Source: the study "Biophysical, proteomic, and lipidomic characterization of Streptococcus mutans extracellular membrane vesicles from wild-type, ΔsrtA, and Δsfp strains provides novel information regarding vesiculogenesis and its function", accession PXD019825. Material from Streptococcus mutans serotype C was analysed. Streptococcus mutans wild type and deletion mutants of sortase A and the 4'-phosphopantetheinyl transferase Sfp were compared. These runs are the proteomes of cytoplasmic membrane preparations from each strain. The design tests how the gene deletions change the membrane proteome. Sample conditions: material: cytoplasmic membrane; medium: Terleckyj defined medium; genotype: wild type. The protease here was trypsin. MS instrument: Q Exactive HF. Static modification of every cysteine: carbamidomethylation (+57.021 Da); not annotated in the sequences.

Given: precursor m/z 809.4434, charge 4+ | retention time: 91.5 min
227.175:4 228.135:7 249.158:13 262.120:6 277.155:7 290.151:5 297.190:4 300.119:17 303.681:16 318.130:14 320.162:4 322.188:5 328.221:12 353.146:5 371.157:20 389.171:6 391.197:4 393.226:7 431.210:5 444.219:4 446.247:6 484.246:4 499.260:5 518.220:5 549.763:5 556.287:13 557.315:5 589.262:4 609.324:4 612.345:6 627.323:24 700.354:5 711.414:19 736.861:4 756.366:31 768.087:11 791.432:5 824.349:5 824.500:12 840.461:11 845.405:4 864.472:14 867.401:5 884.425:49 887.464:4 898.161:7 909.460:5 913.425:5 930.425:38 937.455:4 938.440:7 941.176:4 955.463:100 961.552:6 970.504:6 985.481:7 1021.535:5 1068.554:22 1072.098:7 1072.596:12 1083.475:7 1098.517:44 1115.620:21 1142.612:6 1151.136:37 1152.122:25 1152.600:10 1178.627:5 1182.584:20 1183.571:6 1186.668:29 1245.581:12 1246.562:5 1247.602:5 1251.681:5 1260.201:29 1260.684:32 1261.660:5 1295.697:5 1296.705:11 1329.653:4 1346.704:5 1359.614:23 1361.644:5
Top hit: TIISETAFAASTQESRPILTGVHLVLTNHK (prob. 0.90)
Modifications: none | Formula: C143H236N40O45 | Theoretical neutral mass: 3233.7408 Da | Share of listed intensity explained: 29% | Order not shown by the fragments: T1-I3, S4-T6, T12-V22, T27-K30
Explained peaks: 290.151 -> int. AFA; 300.119 -> int. SET-H2O; 318.130 -> int. SET; 320.162 -> int. TAF; 328.221 -> b3+; 391.197 -> int. TAFA; 431.210 -> int. ISET; 499.260 -> y4+; 612.345 -> y5+; 627.323 -> b6-H2O+; 711.414 -> y6+; 791.432 -> y22+++; 824.500 -> y7+; 840.461 -> y23+++; 961.552 -> y8+; 1072.098 -> y19++; 1072.596 -> y19++ isotope; 1115.620 -> y20++; 1142.612 -> y21-NH3++; 1151.136 -> y21++; 1186.668 -> y22++; 1251.681 -> y23-NH3++; 1260.201 -> y23++; 1295.697 -> y24++